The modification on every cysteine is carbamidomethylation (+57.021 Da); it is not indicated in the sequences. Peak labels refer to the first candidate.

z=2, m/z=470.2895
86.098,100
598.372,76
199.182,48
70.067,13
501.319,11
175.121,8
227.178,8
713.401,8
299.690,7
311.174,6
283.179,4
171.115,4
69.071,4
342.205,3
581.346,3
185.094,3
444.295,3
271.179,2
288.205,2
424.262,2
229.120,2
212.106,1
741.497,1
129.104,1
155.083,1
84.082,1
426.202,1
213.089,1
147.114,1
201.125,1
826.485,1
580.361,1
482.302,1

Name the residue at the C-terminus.
Lysine (K)

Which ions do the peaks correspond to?
84.082 immonium K-NH3, 86.098 immonium L/I, 129.104 y1-H2O, 147.114 y1, 199.182 a2, 201.125 internal IN[Deamidated]-CO, 227.178 b2, 229.120 internal IN[Deamidated], 299.690 y5 2+, 342.205 b3, 580.361 y5-H2O, 581.346 y5-NH3, 598.372 y5, 713.401 y6, 826.485 y7

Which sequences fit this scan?
  IIN[Deamidated]KVHSK (confidence 0.98)

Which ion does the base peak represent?
Ion immonium L/I is the peak at m/z 86.098: the immonium ion of leucine or isoleucine.

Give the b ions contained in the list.
b2 and b3.

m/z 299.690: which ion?
m/z 299.690 = y5 2+; the last 5 residues (KVHSK), charge 2+.